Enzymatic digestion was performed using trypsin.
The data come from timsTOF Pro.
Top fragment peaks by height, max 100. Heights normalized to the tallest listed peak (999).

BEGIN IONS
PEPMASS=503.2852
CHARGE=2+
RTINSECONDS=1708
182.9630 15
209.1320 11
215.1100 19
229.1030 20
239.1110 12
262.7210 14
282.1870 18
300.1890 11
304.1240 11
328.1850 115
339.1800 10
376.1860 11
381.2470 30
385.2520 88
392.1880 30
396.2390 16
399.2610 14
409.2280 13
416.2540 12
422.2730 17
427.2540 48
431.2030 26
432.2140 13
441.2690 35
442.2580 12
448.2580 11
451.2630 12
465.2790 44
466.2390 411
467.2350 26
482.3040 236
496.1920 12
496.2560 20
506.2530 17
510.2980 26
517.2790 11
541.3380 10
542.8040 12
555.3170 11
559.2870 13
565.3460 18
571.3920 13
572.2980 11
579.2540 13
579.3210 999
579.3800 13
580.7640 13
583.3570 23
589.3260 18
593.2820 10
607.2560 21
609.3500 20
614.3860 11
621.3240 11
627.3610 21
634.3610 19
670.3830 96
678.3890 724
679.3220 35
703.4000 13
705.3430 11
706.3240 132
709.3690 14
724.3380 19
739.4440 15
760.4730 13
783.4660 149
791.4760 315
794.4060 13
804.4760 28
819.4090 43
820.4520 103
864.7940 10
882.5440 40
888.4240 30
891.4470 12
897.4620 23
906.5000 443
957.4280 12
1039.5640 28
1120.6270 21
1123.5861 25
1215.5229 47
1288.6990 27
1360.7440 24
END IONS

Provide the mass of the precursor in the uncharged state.
By the relation M = (m/z − 1.00728) × 2, M is 1004.556 Da.

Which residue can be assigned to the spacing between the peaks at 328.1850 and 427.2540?
The spacing of 99.0690 matches valine (V), whose residue mass is 99.0684.

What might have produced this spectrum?
VDLVIGAYR, secure

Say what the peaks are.
y4: 466.2390
y5 +I: 579.3210
y6 +V: 678.3890
y7 +L: 791.4760
y7(2+): 396.2390
y8 +D: 906.5000
b3 +VDL: 328.1850
b4 +V: 427.2540
y3-NH3: 392.1880
a3: 300.1890
a4: 399.2610
DLVI internal: 441.2690
Likely co-fragmented peptide: EAWTHVISTPPLR [z=3] - y3 385.2520, y4 482.3040, y5 583.3570, y6 670.3830, b6 724.3380, y7 783.4660